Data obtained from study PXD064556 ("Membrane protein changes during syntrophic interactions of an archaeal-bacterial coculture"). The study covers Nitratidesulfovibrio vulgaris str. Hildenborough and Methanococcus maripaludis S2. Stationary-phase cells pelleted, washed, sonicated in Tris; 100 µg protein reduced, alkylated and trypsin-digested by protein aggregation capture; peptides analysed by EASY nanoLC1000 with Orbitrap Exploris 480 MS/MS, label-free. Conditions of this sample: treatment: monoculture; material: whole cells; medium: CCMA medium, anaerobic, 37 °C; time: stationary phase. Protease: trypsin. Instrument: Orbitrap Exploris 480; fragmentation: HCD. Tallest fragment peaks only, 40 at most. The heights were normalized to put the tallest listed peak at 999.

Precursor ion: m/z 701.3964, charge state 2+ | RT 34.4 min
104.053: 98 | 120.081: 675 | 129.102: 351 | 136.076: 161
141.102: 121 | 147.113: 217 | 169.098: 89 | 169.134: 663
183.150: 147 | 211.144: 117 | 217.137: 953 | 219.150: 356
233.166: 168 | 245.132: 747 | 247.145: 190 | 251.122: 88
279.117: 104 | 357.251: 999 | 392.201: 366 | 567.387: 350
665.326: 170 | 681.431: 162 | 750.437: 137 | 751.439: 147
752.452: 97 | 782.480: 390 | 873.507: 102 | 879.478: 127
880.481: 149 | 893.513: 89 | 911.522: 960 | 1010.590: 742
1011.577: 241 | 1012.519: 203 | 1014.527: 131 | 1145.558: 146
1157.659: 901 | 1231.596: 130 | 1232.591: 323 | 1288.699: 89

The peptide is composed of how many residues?
Its length is 12 residues.

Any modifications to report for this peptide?
No reportable modification.

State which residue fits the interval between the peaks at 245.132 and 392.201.
The gap equals 147.069 and corresponds to phenylalanine (F), which has a residue mass of 147.068.

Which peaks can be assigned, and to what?
104.053 [imm M]; 120.081 [imm F]; 129.102 [y1-H2O]; 147.113 [y1]; 183.150 [internal PI-CO]; 211.144 [internal PI]; 217.137 [a2]; 219.150 [internal FV-CO]; 245.132 [b2]; 247.145 [internal FV]; 251.122 [internal MF-CO]; 279.117 [internal MF]; 357.251 [y3]; 392.201 [b3]; 567.387 [y5]; 681.431 [y6]; 782.480 [y7]; 893.513 [y8-H2O]; 911.522 [y8]; 1010.590 [y9]; 1157.659 [y10]; 1288.699 [y11]

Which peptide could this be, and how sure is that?
* LMFVETNPIPIK (0.99)

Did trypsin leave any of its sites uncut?
The peptide contains none.